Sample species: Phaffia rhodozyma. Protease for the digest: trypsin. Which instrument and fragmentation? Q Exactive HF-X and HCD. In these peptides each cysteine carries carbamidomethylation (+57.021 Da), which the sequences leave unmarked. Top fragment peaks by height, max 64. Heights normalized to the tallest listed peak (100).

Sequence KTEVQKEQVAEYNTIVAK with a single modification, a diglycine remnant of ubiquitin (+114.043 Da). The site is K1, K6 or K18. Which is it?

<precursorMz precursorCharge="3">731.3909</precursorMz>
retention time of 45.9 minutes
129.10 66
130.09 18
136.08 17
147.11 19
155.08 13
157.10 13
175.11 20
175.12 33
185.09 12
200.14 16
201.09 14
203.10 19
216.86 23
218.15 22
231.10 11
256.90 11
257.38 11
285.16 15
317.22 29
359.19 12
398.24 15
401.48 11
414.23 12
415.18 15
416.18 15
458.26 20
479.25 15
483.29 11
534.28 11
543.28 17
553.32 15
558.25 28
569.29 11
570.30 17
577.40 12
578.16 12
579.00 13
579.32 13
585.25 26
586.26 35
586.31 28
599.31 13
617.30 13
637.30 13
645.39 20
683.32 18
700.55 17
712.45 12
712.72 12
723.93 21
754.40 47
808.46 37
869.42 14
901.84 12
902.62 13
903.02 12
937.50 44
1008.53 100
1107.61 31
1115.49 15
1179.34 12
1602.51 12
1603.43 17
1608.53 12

The peptide is KTEVQK(+114.04)EQVAEYNTIVAK; the site is K6. It is K6, and not K1, that fits b3 at 359.19 and b4 at 458.26. Supporting ion data: y7 at 808.46, y8 at 937.50 and y9 at 1008.53. Fit: K6, not K18.

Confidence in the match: high
Fragment matches: y1 (147.11), y2 (218.15), y3 (317.22), y6 (645.39), y7 (808.46), y8 (937.50), y9 (1008.53), y10 (1107.61), b3 (359.19), b4 (458.26), b7++ (479.25), b8++ (543.28), y1-H2O (129.10), y1-NH3 (130.09), y2-H2O (200.14), b5-NH3 (569.29), b8-H2O++ (534.28), internal EVQK(+114.04) (599.31), immonium Y (136.08)